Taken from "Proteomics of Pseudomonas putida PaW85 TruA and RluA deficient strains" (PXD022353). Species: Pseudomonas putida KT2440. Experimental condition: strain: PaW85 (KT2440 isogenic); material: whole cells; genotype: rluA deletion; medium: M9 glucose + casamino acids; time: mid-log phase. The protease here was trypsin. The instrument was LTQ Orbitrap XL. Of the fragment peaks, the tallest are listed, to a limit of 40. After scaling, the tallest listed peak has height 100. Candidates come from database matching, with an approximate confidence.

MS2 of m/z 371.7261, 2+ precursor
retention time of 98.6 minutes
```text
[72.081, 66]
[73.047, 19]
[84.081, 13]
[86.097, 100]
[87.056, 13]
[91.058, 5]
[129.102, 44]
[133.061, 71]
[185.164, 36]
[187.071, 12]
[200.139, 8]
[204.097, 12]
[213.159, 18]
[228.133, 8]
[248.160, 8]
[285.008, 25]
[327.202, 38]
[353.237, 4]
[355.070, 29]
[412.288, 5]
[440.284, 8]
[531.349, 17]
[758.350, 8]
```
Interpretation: LVNIVAN
Confidence in the match: 98%
Modified residues: none
Elemental formula: C33H59N9O10
Calculated mass: 741.4385 Da
Explained intensity: 70%
Protein: Leucine--tRNA ligase (leuS, Q88DN1)
Order taken from the database: L1-V2
Explained peaks:
133.06  y1
204.10  y2
213.16  b2
327.20  b3
440.28  b4
187.07  y2-NH3
185.16  a2
412.29  a4
200.14  int(NI-CO)
228.13  int(NI)
72.08  imm(V)
86.10  imm(L/I)
87.06  imm(N)